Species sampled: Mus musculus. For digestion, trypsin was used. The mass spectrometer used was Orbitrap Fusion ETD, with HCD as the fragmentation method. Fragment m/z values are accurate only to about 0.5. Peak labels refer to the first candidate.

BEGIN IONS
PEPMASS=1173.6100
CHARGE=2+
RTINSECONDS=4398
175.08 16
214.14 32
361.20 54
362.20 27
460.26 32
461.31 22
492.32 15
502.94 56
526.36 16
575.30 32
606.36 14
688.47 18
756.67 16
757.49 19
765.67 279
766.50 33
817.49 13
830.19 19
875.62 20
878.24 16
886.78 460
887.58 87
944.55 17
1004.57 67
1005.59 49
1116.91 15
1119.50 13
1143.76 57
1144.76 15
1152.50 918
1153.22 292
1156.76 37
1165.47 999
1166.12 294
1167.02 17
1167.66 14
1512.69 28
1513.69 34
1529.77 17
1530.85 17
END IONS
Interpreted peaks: 214.14: b2, 361.20: b3, 460.26: b4, 492.32: y4, 575.30: b5, 606.36: y5, 765.67: y13++, 886.78: y15++, 1004.57: y8, 1005.59: y8 iso1, 1165.47: precursor-NH3++, 1512.69: y13-NH3
Candidate peptides:
1. (carb)-AVFVDLEPTVIDEIRNGPYR, 0.85
Modified residues: carbamylation on the N-terminus
Formula: C105H164N28O33
Intensity explained: 49%
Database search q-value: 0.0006
Taxon: Mus musculus
Order not shown by the fragments: A1-V2, L6-E7, P8-D12, E13-R15, G17-R20